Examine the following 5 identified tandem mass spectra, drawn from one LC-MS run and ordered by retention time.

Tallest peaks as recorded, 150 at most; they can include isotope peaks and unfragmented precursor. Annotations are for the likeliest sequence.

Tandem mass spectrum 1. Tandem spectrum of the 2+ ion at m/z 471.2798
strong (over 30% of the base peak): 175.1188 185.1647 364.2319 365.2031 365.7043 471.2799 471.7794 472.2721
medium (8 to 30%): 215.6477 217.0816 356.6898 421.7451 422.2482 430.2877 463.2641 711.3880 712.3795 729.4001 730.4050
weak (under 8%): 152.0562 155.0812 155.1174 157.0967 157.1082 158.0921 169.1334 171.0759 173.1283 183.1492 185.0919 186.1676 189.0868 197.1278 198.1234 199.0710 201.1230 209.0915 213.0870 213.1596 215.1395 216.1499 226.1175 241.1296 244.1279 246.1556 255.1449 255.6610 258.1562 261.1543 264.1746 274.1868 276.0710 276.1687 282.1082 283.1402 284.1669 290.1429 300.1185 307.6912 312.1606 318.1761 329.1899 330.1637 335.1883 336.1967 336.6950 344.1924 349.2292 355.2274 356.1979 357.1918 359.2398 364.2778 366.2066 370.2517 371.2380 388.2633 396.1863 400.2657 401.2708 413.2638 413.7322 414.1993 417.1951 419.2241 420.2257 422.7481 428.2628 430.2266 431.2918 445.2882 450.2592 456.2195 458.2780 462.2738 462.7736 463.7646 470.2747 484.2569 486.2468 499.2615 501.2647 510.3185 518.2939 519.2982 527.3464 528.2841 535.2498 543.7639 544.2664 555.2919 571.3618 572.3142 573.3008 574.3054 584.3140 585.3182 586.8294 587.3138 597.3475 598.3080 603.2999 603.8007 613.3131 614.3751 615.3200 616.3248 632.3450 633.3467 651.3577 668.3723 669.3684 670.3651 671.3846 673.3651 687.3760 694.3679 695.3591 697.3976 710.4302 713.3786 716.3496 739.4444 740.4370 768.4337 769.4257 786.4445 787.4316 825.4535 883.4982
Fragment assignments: y1 +R (175.12); y2 +V (274.19); y3 +R (430.29); y5 +SD (632.35); y6 +P (729.40); y6^2 (365.20); y7^2 +L (421.75); b2 +VL (213.16); b6 (668.37); y1-18 (157.11); y1-17 (158.09); y3-17 (413.26); y4-17 (528.28); y5-17 (615.32); y6-18 (711.39); y6-17 (712.38); y6-18^2 (356.20); y6-17^2 (356.69); y7-17 (825.45); a2 (185.16); precursor-18^2 (462.27); precursor^2 (471.28); PS-28 internal (157.10); PS internal (185.09); PSD-18 internal (282.11); PSD internal (300.12); PSDR internal (456.22); PSDRV internal (555.29); a2 isotope (186.17); y6-17^2 isotope (357.19); y6^2 isotope (365.70); y6^2 2nd isotope (366.21); y7^2 isotope (422.25); y7^2 2nd isotope (422.75); y3 isotope (431.29); precursor^2 isotope (471.78); y5-17 isotope (616.32); y5 isotope (633.35); y6-17 isotope (713.38); y6 isotope (730.41)
Top hit: VLPSDRVR (confidence 99%)

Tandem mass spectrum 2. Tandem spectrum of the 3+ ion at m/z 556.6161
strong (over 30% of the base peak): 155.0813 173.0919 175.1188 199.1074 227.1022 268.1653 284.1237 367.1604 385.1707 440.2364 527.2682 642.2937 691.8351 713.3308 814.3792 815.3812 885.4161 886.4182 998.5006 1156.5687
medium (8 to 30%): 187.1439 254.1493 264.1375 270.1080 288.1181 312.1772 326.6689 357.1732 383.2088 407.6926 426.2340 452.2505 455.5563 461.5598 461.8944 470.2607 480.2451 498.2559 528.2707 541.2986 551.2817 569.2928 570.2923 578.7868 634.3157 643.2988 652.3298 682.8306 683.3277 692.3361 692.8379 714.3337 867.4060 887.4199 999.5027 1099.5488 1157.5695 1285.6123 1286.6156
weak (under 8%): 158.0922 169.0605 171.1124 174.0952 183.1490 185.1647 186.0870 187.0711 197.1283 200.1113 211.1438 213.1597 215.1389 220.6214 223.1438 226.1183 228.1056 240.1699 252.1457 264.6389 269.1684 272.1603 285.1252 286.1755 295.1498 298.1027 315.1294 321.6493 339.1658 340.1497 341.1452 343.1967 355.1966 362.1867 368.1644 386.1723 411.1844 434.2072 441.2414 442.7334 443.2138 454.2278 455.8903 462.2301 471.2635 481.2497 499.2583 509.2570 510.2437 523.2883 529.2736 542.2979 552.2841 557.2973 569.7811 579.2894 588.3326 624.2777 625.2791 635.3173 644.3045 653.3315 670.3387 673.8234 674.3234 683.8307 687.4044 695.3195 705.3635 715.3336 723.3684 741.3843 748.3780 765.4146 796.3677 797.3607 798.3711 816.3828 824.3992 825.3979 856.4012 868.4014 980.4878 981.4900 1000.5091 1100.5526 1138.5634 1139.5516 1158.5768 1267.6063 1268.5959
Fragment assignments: y1 +R (175.12); y2 +H (312.18); y4 +GA (440.24); y4^2 (220.62); y5 +S (527.27); y5^2 (264.14); y6 +D (642.29); y6^2 (321.65); y7 +A (713.33); y7^2 (357.17); y8 +T (814.38); y8^2 (407.69); y9 +A (885.42); y9^2 (443.21); y10 +L (998.50); y11 +T (1099.55); y12 +G (1156.57); y12^2 (578.79); y14^2 +PE (691.84); y14^3 (461.56); y15^2 +L (748.38); b2 +AT (173.09); b3 +L (286.18); b6 +PEG (569.29); b7 +T (670.34); y1-17 (158.09); y2-17 (295.15); y5-18 (509.26); y5-17 (510.24); y6-18 (624.28); y7-18 (695.32); y8-18 (796.37); y9-18 (867.41); y9-18^2 (434.21); y10-18 (980.49); y12-18 (1138.56); y12-17 (1139.55); y12-18^2 (569.78); y13-17 (1268.60); y14-18^2 (682.83); b2-18 (155.08); b3-18 (268.17); b6-18 (551.28); b7-18 (652.33); b8-18 (765.41); b14-18 (1267.61); a6 (541.30); EG-18 internal (169.06); LP-28 internal (183.15); EG internal (187.07); TL-28 internal (187.14); TL-18 internal (197.13); PE-28 internal (199.11); LP internal (211.14); TL internal (215.14); PE internal (227.10); GTL-18 internal (254.15); EGT-18 internal (270.11); GTL internal (272.16); PEG internal (284.12); EGT internal (288.12); GTLA internal (343.20); PEGT internal (385.17); PEGTL internal (498.26); b2 isotope (174.10); PE-28 internal isotope (200.11); PE internal isotope (228.11); y5^2 isotope (264.64); b3-18 isotope (269.17); PEG internal isotope (285.13); PEGT internal isotope (386.17); y4 isotope (441.24); y14^3 isotope (461.89); y14^3 2nd isotope (462.23); PEGTL internal isotope (499.26); y5 isotope (528.27); y5 2nd isotope (529.27); a6 isotope (542.30); b6-18 isotope (552.28); b6 isotope (570.29); y12^2 isotope (579.29); y6 isotope (643.30); y6 2nd isotope (644.30); b7-18 isotope (653.33); y14-18^2 isotope (683.33); y14-18^2 2nd isotope (683.83); y14^2 isotope (692.34); y14^2 2nd isotope (692.84); y7 isotope (714.33); y7 2nd isotope (715.33); y8 isotope (815.38); y8 2nd isotope (816.38); y9 isotope (886.42); y9 2nd isotope (887.42); y10-18 isotope (981.49); y10 isotope (999.50); y10 2nd isotope (1000.51); y11 isotope (1100.55); y12 isotope (1157.57); y12 2nd isotope (1158.58)
Top hit: ATLPEGTLATADSGAHR (confidence 99%)

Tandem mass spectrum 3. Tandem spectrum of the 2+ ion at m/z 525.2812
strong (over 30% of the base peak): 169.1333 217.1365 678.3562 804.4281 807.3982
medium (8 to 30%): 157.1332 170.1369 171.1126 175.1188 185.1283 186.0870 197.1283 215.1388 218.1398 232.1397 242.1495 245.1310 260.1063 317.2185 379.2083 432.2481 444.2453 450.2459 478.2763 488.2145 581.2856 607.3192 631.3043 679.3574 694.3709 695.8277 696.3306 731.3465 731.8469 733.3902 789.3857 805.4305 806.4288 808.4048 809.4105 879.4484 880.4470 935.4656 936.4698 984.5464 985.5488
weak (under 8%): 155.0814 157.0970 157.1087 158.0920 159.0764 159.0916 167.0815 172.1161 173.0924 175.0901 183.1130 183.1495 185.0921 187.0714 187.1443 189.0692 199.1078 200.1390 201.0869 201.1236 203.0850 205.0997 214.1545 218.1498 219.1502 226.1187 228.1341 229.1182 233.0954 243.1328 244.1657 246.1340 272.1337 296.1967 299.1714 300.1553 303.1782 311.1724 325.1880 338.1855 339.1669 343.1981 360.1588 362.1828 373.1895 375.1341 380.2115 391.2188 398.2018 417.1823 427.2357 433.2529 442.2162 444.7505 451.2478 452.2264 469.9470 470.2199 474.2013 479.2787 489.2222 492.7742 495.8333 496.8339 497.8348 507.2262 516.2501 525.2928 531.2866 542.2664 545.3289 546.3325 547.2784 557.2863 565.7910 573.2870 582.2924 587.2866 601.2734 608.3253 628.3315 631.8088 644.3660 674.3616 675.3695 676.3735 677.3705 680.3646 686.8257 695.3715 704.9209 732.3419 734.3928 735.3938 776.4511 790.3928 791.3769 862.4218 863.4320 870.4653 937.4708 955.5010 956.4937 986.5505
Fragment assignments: y1 +R (175.12); y2 +G (232.14); y3 +A (303.18); y4 +F (450.25); y5 +M (581.29); y6 +L (694.37); y8 +AN (879.45); b2 +AV (171.11); b3 +A (242.15); y1-18 (157.11); y1-17 (158.09); y8-17 (862.42); b4-18 (338.19); b4-17 (339.17); a3 (214.15); b2 isotope (172.12); y4 isotope (451.25); y5 isotope (582.29); y6 isotope (695.37); y8-17 isotope (863.43); y8 isotope (880.45)
Top hit: AVANLMFAGR (confidence 99%)
Likely co-fragmented peptide: IMAGMLDVAK, 2+, precursor 524.78. Ions: y2 (218.15); b2 (245.13); y3 (317.22); b4 (373.19); y4 (432.25); y5 (545.33); y6 (676.37); b7 (732.34); y7 (733.39); y8 (804.43); y9 (935.47)

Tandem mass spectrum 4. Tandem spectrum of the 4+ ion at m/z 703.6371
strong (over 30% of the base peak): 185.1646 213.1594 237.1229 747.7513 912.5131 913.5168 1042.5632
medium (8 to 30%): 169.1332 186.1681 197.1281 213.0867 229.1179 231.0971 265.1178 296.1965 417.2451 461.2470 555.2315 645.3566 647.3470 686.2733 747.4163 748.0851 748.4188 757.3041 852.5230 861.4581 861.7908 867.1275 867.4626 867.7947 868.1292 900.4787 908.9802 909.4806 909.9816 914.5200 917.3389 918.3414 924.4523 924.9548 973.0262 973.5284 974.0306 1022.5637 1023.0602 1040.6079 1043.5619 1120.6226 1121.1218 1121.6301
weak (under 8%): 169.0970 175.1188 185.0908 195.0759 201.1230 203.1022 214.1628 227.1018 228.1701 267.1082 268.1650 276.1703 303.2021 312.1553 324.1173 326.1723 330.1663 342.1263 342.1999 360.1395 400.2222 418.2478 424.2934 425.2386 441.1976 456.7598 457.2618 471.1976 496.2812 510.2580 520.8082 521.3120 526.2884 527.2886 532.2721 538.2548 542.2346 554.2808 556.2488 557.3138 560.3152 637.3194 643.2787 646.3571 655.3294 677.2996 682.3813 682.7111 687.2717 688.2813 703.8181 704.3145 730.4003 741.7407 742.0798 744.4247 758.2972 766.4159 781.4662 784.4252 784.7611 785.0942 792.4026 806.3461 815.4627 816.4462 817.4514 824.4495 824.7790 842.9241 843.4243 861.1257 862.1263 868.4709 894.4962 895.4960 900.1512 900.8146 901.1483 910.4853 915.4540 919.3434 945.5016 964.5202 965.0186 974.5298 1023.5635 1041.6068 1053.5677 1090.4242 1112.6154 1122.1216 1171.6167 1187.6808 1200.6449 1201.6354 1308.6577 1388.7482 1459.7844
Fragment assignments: y3 +GVK (303.20); y4 +N (417.25); y5 +D (532.27); y6 +L (645.36); y7 +V (744.42); y8 +A (815.46); y9 +P (912.51); y9^2 (456.76); y10 +K (1040.61); y10^2 (520.81); y11 +F (1187.68); y13 +NS (1388.75); y14 +A (1459.78); y14^2 (730.40); y16^2 +TA (816.45); y18^2 +GQ (908.98); y19^2 +K (973.03); y20^2 +V (1022.56); y22^2 +PV (1120.62); y22^3 (747.42); y25^3 +ETE (867.13); y26^3 +V (900.15); b2 +IV (213.16); b3 +E (342.20); y2-18 (228.17); y4-17 (400.22); y9-18 (894.50); y9-17 (895.50); y19-17^2 (964.52); b4-18 (425.24); b5-18 (554.28); a2 (185.16); PA internal (169.10); PV-28 internal (169.13); PV internal (197.13); VE-28 internal (201.12); ET-28 internal (203.10); ET-18 internal (213.09); EP internal (227.10); VE internal (229.12); ET internal (231.10); PAV internal (268.17); FK internal (276.17); PVV internal (296.20); VET-18 internal (312.16); EPV internal (326.17); VET internal (330.17); ETE-18 internal (342.13); ETE internal (360.14); PVVK internal (424.29); a2 isotope (186.17); b2 isotope (214.16); y4 isotope (418.25); y9^2 isotope (457.26); y10^2 isotope (521.31); y6 isotope (646.36); y22^3 isotope (747.75); y22^3 2nd isotope (748.09); y22^3 3rd isotope (748.42); y25^3 isotope (867.46); y25^3 2nd isotope (867.79); y25^3 3rd isotope (868.13); y26^3 isotope (900.48); y26^3 2nd isotope (900.81); y26^3 3rd isotope (901.15); y18^2 isotope (909.48); y18^2 2nd isotope (909.98); y18^2 3rd isotope (910.49); y9 isotope (913.52); y9 2nd isotope (914.52); y19-17^2 isotope (965.02); y19^2 isotope (973.53); y19^2 2nd isotope (974.03); y19^2 3rd isotope (974.53); y20^2 isotope (1023.06); y20^2 2nd isotope (1023.56); y10 isotope (1041.61); y22^2 isotope (1121.12); y22^2 2nd isotope (1121.63)
Top hit: IVETEPVVKGQTAANSFKPAVLDNGVK (confidence 99%)

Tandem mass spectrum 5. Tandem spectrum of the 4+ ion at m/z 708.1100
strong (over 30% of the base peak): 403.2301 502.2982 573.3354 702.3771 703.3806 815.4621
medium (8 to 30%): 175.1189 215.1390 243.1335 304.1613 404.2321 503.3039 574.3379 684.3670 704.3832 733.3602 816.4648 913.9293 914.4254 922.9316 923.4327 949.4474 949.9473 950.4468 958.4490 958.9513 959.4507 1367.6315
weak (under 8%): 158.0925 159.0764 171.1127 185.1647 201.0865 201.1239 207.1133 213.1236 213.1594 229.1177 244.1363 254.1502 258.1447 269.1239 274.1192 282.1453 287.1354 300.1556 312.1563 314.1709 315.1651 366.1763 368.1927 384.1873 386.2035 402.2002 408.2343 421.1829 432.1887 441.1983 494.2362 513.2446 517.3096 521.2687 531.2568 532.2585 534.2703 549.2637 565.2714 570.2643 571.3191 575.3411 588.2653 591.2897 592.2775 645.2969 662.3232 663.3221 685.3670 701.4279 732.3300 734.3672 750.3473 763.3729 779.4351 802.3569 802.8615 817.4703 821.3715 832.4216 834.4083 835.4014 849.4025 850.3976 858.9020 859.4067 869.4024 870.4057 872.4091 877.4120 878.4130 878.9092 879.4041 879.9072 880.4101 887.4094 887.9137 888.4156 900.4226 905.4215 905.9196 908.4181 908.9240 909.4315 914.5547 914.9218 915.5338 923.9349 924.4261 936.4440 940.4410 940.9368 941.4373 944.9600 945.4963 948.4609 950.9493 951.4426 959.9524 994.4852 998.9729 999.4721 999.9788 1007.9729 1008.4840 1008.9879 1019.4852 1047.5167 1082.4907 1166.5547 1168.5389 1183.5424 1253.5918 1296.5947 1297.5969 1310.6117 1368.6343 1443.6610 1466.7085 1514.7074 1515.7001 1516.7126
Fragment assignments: y1 +R (175.12); y2 +E (304.16); y3 +V (403.23); y4 +V (502.30); y5 +A (573.34); y6 +E (702.38); y7 +L (815.46); y7^2 (408.23); b2 +TG (159.08); b3 +V (258.14); b4 +G (315.17); b5 +S (402.20); b6 +F (549.26); b9 +GGS (750.35); b12 +FAN (1082.49); b13 +T (1183.54); b17^2 (802.36); b18^2 +L (858.90); b19^2 +G (887.41); b20^2 +A (922.93); b21^2 +A (958.45); y1-17 (158.09); y2-17 (287.14); y3-17 (386.20); y6-18 (684.37); b5-18 (384.19); b6-18 (531.26); b8-18 (645.30); b9-18 (732.33); b19-18^2 (878.41); b20-18^2 (913.93); b21-18^2 (949.45); b22-18^2 (998.97); a6 (521.27); LG internal (171.11); VL-28 internal (185.16); EA internal (201.09); DL-28 internal (201.12); VL internal (213.16); LE-28 internal (215.14); DL internal (229.12); LE internal (243.13); EAV-18 internal (282.15); EAV internal (300.16); LEA internal (314.17); HDL internal (366.18); PAHD internal (421.18); PAHDL internal (534.27); PAHDLG internal (591.29); LE internal isotope (244.14); y3 isotope (404.23); y4 isotope (503.30); b6-18 isotope (532.26); y5 isotope (574.34); y5 2nd isotope (575.34); y6-18 isotope (685.37); y6 isotope (703.38); y6 2nd isotope (704.38); b17^2 isotope (802.86); y7 isotope (816.46); y7 2nd isotope (817.47); b18^2 isotope (859.41); b19-18^2 isotope (878.91); b19-18^2 2nd isotope (879.40); b19-18^2 3rd isotope (879.91); b19^2 isotope (887.91); b19^2 2nd isotope (888.42); b20-18^2 isotope (914.43); b20-18^2 2nd isotope (914.92); b20^2 isotope (923.43); b20^2 2nd isotope (923.93); b21-18^2 isotope (949.95); b21-18^2 2nd isotope (950.45); b21-18^2 3rd isotope (950.95); b21^2 isotope (958.95); b21^2 2nd isotope (959.45); b21^2 3rd isotope (959.95); b22-18^2 isotope (999.47); b22-18^2 2nd isotope (999.98)
Top hit: TGVGSFGGSFANTPAHDLGAAVLEAVVER (confidence 99%)

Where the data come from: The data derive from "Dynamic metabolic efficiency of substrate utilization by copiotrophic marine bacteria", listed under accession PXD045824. The study covers Alteromonas macleodii and Ruegeria pomeroyi DSS-3. Sample conditions: strain: DSS-3; material: cells; medium: acetate. Digestion protease: trypsin. Instrument for these spectra: Orbitrap Fusion.